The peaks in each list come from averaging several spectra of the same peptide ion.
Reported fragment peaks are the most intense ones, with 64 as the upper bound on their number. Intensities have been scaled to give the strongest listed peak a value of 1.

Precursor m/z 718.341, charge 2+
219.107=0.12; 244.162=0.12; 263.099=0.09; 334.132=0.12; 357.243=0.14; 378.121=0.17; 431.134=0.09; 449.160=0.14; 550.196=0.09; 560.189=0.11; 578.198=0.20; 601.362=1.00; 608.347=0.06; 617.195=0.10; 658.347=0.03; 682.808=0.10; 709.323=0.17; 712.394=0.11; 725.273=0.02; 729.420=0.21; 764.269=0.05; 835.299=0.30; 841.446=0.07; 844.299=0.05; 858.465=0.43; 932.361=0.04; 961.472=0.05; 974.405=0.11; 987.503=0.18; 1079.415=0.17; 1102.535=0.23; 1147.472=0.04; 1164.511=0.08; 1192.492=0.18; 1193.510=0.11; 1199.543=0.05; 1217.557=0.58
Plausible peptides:
1) AFDDEEQPFLPK - 99%
Modified residues: none
Monoisotopic mass: 1434.6667 Da
Intensity explained: 88%
Bonds covered: 10 of 11
Order taken from the database: P11-K12
Fragment assignments: y2 +PK = 244.162; y3 +L = 357.243; y5 +PF = 601.362; y6 +Q = 729.420; y7 +E = 858.465; y8 +E = 987.503; y9 +D = 1102.535; y10 +D = 1217.557; y11++ +F = 682.808; b2 +AF = 219.107; b3 +D = 334.132; b4 +D = 449.160; b5 +E = 578.198; b7 +EQ = 835.299; b8 +P = 932.361; b9 +F = 1079.415; b10 +L = 1192.492; y6-NH3 = 712.394; y7-NH3 = 841.446; y10-H2O = 1199.543; b5-H2O = 560.189; a10 = 1164.511; precursor-H2O++ = 709.323; FD internal = 263.099; FDD internal = 378.121; b10 M+1 = 1193.510

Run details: Taxon: Zea mays. Precursor fragmentation: CID.